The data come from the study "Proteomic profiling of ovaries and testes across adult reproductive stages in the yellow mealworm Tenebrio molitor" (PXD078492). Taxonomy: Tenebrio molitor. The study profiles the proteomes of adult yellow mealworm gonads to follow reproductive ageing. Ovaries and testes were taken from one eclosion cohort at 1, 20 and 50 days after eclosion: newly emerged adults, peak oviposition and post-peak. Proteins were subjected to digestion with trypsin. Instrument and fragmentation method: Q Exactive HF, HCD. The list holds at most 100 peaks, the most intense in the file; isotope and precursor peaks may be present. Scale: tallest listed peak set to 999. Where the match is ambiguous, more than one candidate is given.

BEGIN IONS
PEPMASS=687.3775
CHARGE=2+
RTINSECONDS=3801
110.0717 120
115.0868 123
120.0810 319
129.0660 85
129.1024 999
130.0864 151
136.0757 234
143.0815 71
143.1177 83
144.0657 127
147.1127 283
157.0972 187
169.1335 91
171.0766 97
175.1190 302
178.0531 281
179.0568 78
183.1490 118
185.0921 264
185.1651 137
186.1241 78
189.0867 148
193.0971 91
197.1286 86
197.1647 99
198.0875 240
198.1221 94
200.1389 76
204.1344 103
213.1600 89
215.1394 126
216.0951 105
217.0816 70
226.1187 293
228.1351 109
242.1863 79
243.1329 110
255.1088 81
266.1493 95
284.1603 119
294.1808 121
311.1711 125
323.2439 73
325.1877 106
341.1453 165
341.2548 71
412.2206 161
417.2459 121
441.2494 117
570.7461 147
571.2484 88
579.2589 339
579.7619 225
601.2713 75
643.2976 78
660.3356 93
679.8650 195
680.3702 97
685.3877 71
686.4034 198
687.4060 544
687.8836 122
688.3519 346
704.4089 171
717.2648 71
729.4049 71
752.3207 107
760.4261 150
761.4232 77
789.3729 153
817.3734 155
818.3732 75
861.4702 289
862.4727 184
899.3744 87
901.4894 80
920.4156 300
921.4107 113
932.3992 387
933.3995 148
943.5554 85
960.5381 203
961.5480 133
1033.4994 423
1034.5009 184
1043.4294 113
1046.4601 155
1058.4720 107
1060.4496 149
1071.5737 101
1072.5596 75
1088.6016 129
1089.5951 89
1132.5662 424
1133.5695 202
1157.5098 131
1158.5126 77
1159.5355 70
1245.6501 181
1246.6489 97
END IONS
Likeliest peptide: KLVLMEQDLER - 0.99
Elemental formula: C59H104N16O19S
Error: +1.5 ppm
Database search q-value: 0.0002
Neutral mass: 1372.740 Da
Stretches of unproven order: Q7-D8, L9-E10
Peak assignments:
- 175.1190: y1
- 242.1863: b2
- 323.2439: b3-H2O
- 341.2548: b3
- 417.2459: y3
- 660.3356: y5
- 789.3729: y6
- 920.4156: y7
- 921.4107: y7 iso1
- 1033.4994: y8
- 1034.5009: y8 iso1
- 1132.5662: y9
- 1133.5695: y9 iso1
- 1245.6501: y10
- 1246.6489: y10 iso1